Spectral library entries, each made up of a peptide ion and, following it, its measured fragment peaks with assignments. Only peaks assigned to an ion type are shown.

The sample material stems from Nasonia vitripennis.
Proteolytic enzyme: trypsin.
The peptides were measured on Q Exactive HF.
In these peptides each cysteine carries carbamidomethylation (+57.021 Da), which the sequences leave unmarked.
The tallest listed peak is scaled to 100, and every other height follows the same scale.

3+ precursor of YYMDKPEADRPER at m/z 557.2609
136.076[100] [immonium Y]
158.092[5] [y1-NH3]
175.119[34] [y1]
299.138[43] [a2]
327.132[7] [b2]
485.237[7] [y8++]
485.737[8] [y8++ M+1]
549.292[41] [y9++]
606.797[9] [y10++]
672.325[30] [y11++]
753.849[18] [y12++]
How sure: 0.99

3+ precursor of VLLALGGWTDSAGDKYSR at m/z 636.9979
136.075[38] [immonium Y]
157.133[25] [int. LA-CO]
159.091[44] [immonium W]
171.112[13] [int. LG]
175.119[29] [y1]
185.128[28] [int. LA]
185.164[100] [a2]
199.180[48] [int. LL-CO]
213.159[88] [b2]
227.175[26] [int. LL]
298.210[19] [int. LLA]
326.242[31] [b3]
397.278[18] [b4]
550.246[21] [y10++]
553.307[29] [y4]
643.295[12] [y11++]
671.801[24] [y12++]
700.313[90] [y13++]
725.355[32] [y6]
756.849[50] [y14++]
792.374[33] [y15++]
792.875[36] [y15++ M+1]
796.394[15] [y7]
848.917[34] [y16++]
883.423[37] [y8]
998.450[34] [y9]
1099.499[55] [y10]
1399.616[16] [y13]
How sure: 0.99

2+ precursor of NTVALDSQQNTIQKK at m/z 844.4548
129.102[46] [y1-H2O]
147.112[16] [y1]
188.103[16] [a2]
198.087[38] [b2-H2O]
216.097[73] [b2]
275.207[10] [y2]
287.171[11] [a3]
297.155[41] [b3-H2O]
315.166[46] [b3]
368.194[10] [b4-H2O]
386.201[54] [b4]
537.800[12] [y9++]
596.297[14] [b6-H2O]
687.372[34] [y12++]
736.904[30] [y13++]
835.947[9] [prec-NH3++]
859.502[12] [y7]
1074.589[64] [y9]
1172.565[12] [b11]
1189.626[100] [y10]
1302.685[62] [y11]
1373.740[92] [y12]
1472.802[16] [y13]
How sure: 0.99

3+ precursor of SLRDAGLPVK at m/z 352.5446
84.081[16] [immonium K-NH3]
86.097[100] [immonium L/I]
88.040[2] [immonium D]
129.102[24] [y1-H2O]
130.086[14] [y1-NH3]
147.113[33] [y1]
169.133[14] [int. PV-CO]
172.120[12] [y3++]
173.128[7] [a2]
197.128[11] [int. PV]
201.123[21] [b2]
246.181[6] [y2]
343.237[19] [y3]
428.254[4] [y8++]
484.796[2] [y9++]
572.315[3] [a6]
600.310[31] [b6]
685.398[4] [a7]
713.385[3] [b7]
How sure: 0.99

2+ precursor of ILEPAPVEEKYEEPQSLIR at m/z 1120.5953
169.097[6] [int. PA]
169.133[2] [int. PV-CO]
175.118[12] [y1]
197.128[2] [int. PV]
199.181[13] [a2]
227.101[4] [int. EP]
227.175[21] [b2]
298.137[2] [int. EPA]
326.171[5] [int. PVE]
356.218[9] [b3]
365.219[5] [int. PAPV]
411.223[4] [int. LEPA]
455.212[6] [int. PVEE]
488.316[2] [y4]
494.261[4] [int. PAPVE]
524.305[7] [b5]
583.308[6] [int. PVEEK]
623.304[5] [int. PAPVEE]
713.430[30] [y6]
720.431[2] [b7]
760.880[3] [y12++]
842.471[14] [y7]
849.463[2] [b8]
858.941[47] [y14++]
894.463[6] [y15++]
934.481[2] [y16-NH3++]
942.988[100] [y16++]
971.518[13] [y8]
998.501[20] [y17-H2O++]
1007.505[15] [y17++]
1064.064[2] [y18++]
1111.602[6] [prec-H2O++]
1134.575[27] [y9]
1262.678[15] [y10]
1391.709[14] [y11]
1398.703[6] [b12]
1520.753[15] [y12]
1527.758[5] [b13]
1528.760[5] [b13 M+1]
1619.826[4] [y13]
1716.880[33] [y14]
1787.902[6] [y15]
1884.979[16] [y16]
How sure: 0.99